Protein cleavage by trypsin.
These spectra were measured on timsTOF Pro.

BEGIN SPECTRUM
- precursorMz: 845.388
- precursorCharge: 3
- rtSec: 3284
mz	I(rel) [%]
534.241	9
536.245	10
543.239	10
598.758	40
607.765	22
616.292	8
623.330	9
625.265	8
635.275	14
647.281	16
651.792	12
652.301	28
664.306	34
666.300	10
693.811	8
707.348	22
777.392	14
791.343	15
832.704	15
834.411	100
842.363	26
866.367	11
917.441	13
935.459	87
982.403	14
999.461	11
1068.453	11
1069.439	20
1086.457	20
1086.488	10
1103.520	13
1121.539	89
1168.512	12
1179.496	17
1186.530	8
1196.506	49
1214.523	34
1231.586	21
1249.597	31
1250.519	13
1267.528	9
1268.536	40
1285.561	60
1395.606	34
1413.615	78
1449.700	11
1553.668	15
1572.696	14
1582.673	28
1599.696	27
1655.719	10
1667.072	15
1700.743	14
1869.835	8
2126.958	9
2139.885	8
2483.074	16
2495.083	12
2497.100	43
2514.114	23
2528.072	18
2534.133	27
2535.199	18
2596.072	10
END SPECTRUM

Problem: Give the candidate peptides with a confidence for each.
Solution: QPFHITC[+57.0215]DSQAQWTGIQQC[+57.0215]TK (prob. 0.99)

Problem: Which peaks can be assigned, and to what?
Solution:
* 536.245 = y_4
* 598.758 = b_10-18^2
* 607.765 = b_10^2
* 616.292 = y_10-18^2
* 623.330 = b_5
* 647.281 = y_5-17
* 652.301 = y_11-17^2
* 664.306 = y_5
* 707.348 = b_6-17
* 777.392 = y_6
* 791.343 = b_13-18^2
* 834.411 = y_7
* 842.363 = b_14-17^2
* 917.441 = y_8-18
* 935.459 = y_8
* 982.403 = b_8-17
* 1068.453 = b_9-18
* 1069.439 = b_9-17
* 1086.457 = b_9
* 1103.520 = y_9-18
* 1121.539 = y_9
* 1186.530 = a_10
* 1196.506 = b_10-18
* 1214.523 = b_10
* 1231.586 = y_10-18
* 1249.597 = y_10
* 1268.536 = b_11-17
* 1285.561 = b_11
* 1395.606 = b_12-18
* 1413.615 = b_12
* 1582.673 = b_13-17
* 1599.696 = b_13
* 1700.743 = b_14
* 2126.958 = b_18
* 2534.133 = parent